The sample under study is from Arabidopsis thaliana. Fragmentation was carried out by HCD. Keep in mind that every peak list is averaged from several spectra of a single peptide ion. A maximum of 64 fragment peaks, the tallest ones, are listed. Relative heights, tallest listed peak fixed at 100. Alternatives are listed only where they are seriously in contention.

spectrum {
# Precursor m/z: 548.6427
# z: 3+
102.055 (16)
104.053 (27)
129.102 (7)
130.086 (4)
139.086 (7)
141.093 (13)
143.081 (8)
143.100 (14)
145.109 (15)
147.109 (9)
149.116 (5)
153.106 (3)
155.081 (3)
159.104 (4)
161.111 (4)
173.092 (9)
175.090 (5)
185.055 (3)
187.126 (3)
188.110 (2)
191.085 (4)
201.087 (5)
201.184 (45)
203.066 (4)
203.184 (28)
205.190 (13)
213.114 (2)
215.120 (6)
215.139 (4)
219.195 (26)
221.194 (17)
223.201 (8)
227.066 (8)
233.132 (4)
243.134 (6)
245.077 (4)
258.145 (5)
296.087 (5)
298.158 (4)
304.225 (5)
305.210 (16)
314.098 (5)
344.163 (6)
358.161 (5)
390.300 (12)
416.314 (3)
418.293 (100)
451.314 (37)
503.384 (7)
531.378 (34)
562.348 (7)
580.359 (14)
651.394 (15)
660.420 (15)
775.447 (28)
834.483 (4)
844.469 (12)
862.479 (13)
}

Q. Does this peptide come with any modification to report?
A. Yes, it bears an iTRAQ 8-plex tag on the N-terminus and an iTRAQ 8-plex tag on K9.

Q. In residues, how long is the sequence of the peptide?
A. A total of 9 residues.

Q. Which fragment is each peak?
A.
  451.31 y1 +K[iTRAQ8plex]
  580.36 y2 +E
  651.39 y3 +A
  418.29 b1 +[iTRAQ8plex]-L
  531.38 b2 +L
  660.42 b3 +E
  775.45 b4 +D
  862.48 b5 +S
  562.35 y2-H2O
  844.47 b5-H2O
  390.30 a1
  503.38 a2
  834.48 a5
  173.09 internal AE-CO
  185.06 internal DS-H2O
  201.09 internal AE
  203.07 internal DS
  215.14 internal LE-CO
  227.07 internal ED-H2O
  243.13 internal LE
  245.08 internal ED
  358.16 internal LED
  102.06 E immonium
  104.05 M immonium
  305.21 whole tag

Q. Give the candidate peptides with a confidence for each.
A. [iTRAQ8plex]-LLEDSMAEK[iTRAQ8plex] [almost certain]

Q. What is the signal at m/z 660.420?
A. The ion observed at m/z 660.420 is b3. It represents the first 3 residues (LLE), charge 1+.

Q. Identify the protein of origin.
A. Chaperone protein ClpC1, chloroplastic (CLPC1, Q9FI56), residues 875 to 883; the same sequence is also encoded elsewhere (other genes: 1).

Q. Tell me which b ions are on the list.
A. b1, b2, b3, b4 and b5.